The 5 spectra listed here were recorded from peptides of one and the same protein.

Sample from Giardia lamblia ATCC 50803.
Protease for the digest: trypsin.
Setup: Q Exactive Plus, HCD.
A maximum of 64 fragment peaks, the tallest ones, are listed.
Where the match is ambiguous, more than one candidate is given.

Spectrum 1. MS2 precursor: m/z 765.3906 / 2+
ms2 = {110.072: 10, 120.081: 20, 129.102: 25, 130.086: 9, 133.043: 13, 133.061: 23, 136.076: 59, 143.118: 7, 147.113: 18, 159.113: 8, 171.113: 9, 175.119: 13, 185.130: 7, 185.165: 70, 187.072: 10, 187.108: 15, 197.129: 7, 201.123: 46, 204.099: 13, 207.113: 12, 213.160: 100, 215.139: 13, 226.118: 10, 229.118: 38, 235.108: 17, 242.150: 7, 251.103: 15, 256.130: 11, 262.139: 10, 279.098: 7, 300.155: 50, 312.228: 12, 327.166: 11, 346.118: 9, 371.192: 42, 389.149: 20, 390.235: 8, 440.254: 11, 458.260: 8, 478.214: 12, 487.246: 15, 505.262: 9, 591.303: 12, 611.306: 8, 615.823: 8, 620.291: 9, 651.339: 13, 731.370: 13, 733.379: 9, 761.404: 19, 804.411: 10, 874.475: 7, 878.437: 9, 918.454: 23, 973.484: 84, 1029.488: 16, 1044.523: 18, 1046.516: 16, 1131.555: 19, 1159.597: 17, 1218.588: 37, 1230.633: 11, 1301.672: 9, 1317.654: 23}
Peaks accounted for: 147.113 y1+ +K; 262.139 y2+ +D; 390.235 y3+ +K; 505.262 y4+ +D; 620.291 y5+ +D; 733.379 y6+ +I; 804.411 y7+ +A; 918.454 y8+ +N; 1046.516 y9+ +Q; 1159.597 y10+ +L; 1230.633 y11+ +A; 615.823 y11++; 1301.672 y12+ +A; 651.339 y12++; 229.118 b2+ +DI; 300.155 b3+ +A; 371.192 b4+ +A; 129.102 y1-H2O+; 130.086 y1-NH3+; 487.246 y4-H2O+; 1029.488 y9-NH3+; 201.123 a2+
Putative peptide: DIAALQNAIDDKDK (99%)

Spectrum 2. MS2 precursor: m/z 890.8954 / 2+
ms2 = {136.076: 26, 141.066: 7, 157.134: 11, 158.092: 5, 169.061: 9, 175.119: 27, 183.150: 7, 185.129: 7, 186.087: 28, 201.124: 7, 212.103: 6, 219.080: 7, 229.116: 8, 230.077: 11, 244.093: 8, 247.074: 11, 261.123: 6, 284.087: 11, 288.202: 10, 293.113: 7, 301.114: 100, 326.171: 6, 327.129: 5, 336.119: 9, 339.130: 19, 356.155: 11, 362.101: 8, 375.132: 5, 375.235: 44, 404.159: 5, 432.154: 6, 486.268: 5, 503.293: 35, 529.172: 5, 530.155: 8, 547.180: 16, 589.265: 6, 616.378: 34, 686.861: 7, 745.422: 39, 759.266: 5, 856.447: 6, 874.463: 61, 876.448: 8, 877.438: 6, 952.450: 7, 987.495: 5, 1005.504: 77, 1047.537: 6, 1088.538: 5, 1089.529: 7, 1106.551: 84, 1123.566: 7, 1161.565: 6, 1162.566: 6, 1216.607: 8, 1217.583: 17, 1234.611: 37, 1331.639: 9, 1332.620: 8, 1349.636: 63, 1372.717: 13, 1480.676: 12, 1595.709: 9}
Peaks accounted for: 175.119 y1+ +R; 288.202 y2+ +L; 375.235 y3+ +S; 503.293 y4+ +Q; 616.378 y5+ +L; 745.422 y6+ +E; 874.463 y7+ +E; 1005.504 y8+ +M; 1106.551 y9+ +T; 1234.611 y10+ +Q; 1349.636 y11+ +D; 1480.676 y12+ +M; 1595.709 y13+ +D; 186.087 b2+ +AN; 301.114 b3+ +D; 432.154 b4+ +M; 547.180 b5+ +D; 486.268 y4-NH3+; 856.447 y7-H2O+; 987.495 y8-H2O+; 1088.538 y9-H2O+; 1089.529 y9-NH3+; 1216.607 y10-H2O+; 1217.583 y10-NH3+; 1332.620 y11-NH3+; 169.061 b2-NH3+; 284.087 b3-NH3+; 529.172 b5-H2O+; 530.155 b5-NH3+; 759.266 b7-NH3+; 158.092 a2+; 404.159 a4+; 201.124 internal SL; 219.080 internal DM-CO; 230.077 internal ND; 244.093 internal DQ; 247.074 internal DM; 362.101 internal DMD; 375.132 internal MDQ
Putative peptide: ANDMDQTMEELQSLR (99%)

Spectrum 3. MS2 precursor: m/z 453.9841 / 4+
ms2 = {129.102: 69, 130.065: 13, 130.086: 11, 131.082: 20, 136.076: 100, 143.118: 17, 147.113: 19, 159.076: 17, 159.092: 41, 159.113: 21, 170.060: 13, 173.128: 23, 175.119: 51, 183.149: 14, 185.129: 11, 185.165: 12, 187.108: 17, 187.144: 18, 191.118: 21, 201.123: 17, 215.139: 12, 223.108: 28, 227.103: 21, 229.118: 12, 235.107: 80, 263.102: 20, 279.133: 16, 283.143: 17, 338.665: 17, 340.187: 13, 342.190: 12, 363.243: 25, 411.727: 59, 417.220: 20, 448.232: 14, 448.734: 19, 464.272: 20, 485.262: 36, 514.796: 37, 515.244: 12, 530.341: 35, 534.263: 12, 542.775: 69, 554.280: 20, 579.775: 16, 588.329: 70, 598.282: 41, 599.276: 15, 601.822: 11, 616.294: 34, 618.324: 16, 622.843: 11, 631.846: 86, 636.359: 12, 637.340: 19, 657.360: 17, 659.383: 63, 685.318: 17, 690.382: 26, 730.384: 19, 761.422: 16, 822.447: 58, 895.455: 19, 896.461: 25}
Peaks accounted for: 175.119 y1+ +R; 530.341 y4+ +NLK; 659.383 y5+ +E; 822.447 y6+ +Y; 411.727 y6++; 485.262 y7++ +F; 542.775 y8++ +D; 515.244 b4+; 616.294 b5+ +T; 534.263 y8-NH3++; 598.282 b5-H2O+; 136.076 Y immonium
Putative peptide: KEQETIDFYENLKR (99%)
Probably mixed in: GTWTKPELPIMHGNAR [z=4] - 159.076 b2+; 417.220 y4+; 554.280 y5+; 685.318 y6+; 895.455 y8+

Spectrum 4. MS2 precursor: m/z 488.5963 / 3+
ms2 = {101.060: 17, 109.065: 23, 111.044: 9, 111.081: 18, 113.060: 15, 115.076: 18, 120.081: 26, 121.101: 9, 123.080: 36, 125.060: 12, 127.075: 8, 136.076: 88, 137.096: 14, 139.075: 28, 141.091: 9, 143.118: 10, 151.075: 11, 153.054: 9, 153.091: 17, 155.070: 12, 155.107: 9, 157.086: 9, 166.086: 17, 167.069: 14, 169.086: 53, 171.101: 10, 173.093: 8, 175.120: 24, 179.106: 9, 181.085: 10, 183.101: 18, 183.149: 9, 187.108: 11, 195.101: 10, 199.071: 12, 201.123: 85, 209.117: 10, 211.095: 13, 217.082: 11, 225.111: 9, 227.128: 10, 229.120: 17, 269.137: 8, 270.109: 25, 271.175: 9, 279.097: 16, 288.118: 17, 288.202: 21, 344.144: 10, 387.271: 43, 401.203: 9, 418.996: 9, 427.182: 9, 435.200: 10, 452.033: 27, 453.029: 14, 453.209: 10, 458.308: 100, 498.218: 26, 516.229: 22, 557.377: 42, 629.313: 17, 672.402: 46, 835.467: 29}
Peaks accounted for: 175.120 y1+ +R; 288.202 y2+ +L; 387.271 y3+ +V; 458.308 y4+ +A; 557.377 y5+ +V; 672.402 y6+ +D; 835.467 y7+ +Y; 229.120 b2+ +DL; 344.144 b3+ +D; 516.229 b5+ +TA; 629.313 b6+ +L; 271.175 y2-NH3+; 427.182 b4-H2O+; 498.218 b5-H2O+; 201.123 a2+; 173.093 internal TA; 199.071 internal DT-H2O; 217.082 internal DT; 270.109 internal DTA-H2O; 279.097 internal YD; 288.118 internal DTA; 401.203 internal LDTA; 136.076 Y immonium
Putative peptide: DLDTALYDVAVLR (99%)

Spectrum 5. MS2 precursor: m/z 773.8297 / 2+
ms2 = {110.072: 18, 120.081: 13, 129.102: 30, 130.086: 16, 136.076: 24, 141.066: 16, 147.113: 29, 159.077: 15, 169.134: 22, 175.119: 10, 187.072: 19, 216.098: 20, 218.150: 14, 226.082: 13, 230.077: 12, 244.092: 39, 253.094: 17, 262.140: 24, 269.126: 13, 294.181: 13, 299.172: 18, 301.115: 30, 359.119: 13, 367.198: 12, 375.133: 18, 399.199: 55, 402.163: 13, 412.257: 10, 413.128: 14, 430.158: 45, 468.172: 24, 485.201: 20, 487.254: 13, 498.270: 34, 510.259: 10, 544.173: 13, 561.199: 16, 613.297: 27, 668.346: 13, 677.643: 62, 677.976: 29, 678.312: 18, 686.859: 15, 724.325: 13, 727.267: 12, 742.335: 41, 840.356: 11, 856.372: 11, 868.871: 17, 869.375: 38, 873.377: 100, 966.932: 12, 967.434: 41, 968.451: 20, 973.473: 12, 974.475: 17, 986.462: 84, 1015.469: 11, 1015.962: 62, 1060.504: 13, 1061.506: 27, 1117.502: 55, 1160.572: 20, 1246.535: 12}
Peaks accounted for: 147.113 y1+ +K; 262.140 y2+ +D; 399.199 y3+ +H; 498.270 y4+ +V; 613.297 y5+ +D; 742.335 y6+ +E; 873.377 y7+ +M; 986.462 y8+ +L; 1117.502 y9+ +M; 1246.535 y10+ +E; 187.072 b2+ +AD; 301.115 b3+ +N; 430.158 b4+ +E; 561.199 b5+ +M; 129.102 y1-H2O+; 130.086 y1-NH3+; 724.325 y6-H2O+; 968.451 y8-H2O+; 413.128 b4-NH3+; 544.173 b5-NH3+; 159.077 a2+; 402.163 a4+; 216.098 internal NE-CO; 226.082 internal NE-H2O; 230.077 internal DN; 244.092 internal NE; 253.094 internal HD; 359.119 internal DNE; 375.133 internal NEM; 110.072 H immonium
Putative peptide: ADNEMLMEDVHDK (99%)

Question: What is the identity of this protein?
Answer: Coiled-coil protein (GL50803_00113677, A0A644F1V6, Giardia intestinalis).